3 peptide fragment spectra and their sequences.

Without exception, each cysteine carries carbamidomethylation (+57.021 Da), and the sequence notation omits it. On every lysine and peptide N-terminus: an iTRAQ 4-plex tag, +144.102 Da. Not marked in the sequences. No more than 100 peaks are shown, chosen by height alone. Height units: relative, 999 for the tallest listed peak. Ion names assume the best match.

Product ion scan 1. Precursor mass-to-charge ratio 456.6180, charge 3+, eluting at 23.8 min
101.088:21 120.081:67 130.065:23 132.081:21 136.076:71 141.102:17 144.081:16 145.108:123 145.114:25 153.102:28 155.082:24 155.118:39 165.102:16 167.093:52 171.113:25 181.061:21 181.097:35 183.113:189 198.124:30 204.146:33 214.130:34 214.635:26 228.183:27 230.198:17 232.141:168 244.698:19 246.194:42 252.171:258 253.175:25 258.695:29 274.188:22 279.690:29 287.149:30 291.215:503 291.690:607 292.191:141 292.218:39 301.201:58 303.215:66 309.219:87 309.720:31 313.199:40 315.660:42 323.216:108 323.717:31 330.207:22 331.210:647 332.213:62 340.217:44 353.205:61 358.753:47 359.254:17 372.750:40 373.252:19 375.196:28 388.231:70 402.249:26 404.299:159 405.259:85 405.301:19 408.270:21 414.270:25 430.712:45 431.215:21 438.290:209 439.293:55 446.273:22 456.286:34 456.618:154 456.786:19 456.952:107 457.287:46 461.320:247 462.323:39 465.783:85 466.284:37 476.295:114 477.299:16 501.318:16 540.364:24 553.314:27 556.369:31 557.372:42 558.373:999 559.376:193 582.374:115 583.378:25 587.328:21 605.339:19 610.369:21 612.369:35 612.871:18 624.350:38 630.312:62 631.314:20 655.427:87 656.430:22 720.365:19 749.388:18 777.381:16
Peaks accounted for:
291.215 y1 +K
438.290 y2 +F
553.314 y3 +D
624.350 y4 +A
258.695 b2²⁺ +VK
323.216 b3²⁺ +E
372.750 b4²⁺ +V
408.270 b5²⁺ +A
465.783 b6²⁺ +D
274.188 y1-NH3
353.205 y5-H2O²⁺
456.618 prec³⁺
120.081 F immonium
292.218 y1 iso1
323.717 b3²⁺ iso1
373.252 b4²⁺ iso1
439.293 y2 iso1
456.952 prec³⁺ iso1
457.287 prec³⁺ iso2
466.284 b6²⁺ iso1
Candidate peptides:
  VKEVADFK, highly likely
Molecular formula: C55[13C]9H106N13[15N]3O16
Precursor mass error: +9.9 ppm
Bonds covered: 6 of 7

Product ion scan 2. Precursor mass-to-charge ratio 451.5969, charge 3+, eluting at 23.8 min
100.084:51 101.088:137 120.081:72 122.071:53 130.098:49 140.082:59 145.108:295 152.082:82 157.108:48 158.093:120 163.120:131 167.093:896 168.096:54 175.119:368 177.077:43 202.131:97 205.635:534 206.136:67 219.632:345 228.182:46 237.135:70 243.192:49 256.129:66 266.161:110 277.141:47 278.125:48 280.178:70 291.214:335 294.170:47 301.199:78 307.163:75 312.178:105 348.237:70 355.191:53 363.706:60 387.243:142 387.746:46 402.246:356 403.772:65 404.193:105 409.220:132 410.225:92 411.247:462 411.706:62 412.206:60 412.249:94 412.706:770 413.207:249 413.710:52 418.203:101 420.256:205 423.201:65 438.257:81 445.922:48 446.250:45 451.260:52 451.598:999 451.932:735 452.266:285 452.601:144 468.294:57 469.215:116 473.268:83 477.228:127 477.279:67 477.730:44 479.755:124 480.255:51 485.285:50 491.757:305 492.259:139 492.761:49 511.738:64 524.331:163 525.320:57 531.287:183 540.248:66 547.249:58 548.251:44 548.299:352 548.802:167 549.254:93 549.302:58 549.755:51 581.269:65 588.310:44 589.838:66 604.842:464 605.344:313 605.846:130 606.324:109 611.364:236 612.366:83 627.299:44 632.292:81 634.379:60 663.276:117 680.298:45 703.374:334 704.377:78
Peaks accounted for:
175.119 y1 +R
418.203 y3 +NE
547.249 y4 +E
491.757 y6²⁺ +YK
548.299 y7²⁺ +I
403.772 b4²⁺
468.294 b5²⁺ +E
525.320 b6²⁺ +N
589.838 b7²⁺ +E
157.108 y1-H2O
158.093 y1-NH3
445.922 prec-NH3³⁺
451.598 prec³⁺
145.108 cleaved tag
451.932 prec³⁺ iso1
452.266 prec³⁺ iso2
452.601 prec³⁺ iso3
492.259 y6²⁺ iso1
492.761 y6²⁺ iso2
548.802 y7²⁺ iso1
549.302 y7²⁺ iso2
Candidate peptides:
  IIYKENER, highly likely
Molecular formula: C55[13C]6H101N15[15N]2O17
Precursor mass error: -1.1 ppm
Bonds covered: 6 of 7

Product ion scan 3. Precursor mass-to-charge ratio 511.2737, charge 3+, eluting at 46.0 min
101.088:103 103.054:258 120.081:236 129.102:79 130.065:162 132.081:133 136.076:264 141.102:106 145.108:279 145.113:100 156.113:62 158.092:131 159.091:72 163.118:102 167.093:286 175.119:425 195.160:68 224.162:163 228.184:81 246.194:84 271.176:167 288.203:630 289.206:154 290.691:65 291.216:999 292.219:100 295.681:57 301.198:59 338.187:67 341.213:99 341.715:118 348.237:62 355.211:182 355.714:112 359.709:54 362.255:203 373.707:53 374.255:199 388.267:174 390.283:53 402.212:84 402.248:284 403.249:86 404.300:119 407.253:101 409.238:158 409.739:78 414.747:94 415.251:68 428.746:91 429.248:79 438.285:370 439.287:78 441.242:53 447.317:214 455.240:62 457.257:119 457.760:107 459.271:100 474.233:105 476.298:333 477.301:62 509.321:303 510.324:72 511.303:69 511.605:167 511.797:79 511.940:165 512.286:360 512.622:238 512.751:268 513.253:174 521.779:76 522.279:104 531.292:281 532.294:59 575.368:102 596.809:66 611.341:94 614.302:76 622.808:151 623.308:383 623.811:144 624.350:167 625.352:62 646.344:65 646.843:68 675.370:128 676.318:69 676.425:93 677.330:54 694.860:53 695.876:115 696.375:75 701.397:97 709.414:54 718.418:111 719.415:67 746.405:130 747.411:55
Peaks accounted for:
175.119 y1 +R
288.203 y2 +L
676.318 y6
290.691 b2²⁺ +KY
709.414 b3 +E
355.211 b3²⁺
428.746 b4²⁺ +F
457.257 b5²⁺ +G
521.779 b6²⁺ +E
622.808 b8²⁺ +SD
158.092 y1-NH3
271.176 y2-NH3
614.302 b8-NH3²⁺
120.081 F immonium
136.076 Y immonium
289.206 y2 iso1
355.714 b3²⁺ iso1
429.248 b4²⁺ iso1
457.760 b5²⁺ iso1
Candidate peptides:
  KYEFGESDLR, almost certain
Molecular formula: C63[13C]6H106N16[15N]2O21
Precursor mass error: +4.6 ppm
Bonds covered: 7 of 9

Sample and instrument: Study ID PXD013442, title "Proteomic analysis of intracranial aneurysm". Derived from Homo sapiens. The study examines the proteomic basis of intracranial aneurysm formation, rupture and subsequent cerebral vasospasm. Pooled brain vessel tissue and serum from three patient subgroups with intracranial aneurysm and a control group without cerebrovascular disorder were compared by iTRAQ labelling, with each run holding all four groups. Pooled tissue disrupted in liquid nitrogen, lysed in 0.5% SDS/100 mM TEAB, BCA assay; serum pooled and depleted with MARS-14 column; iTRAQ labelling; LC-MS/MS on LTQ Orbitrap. Sample details: material: brain vessel tissue; groups in itraq mix: control and three intracranial aneurysm subgroups (pooled). The proteins were cleaved with trypsin. Instrument: LTQ Orbitrap (fragmentation by HCD).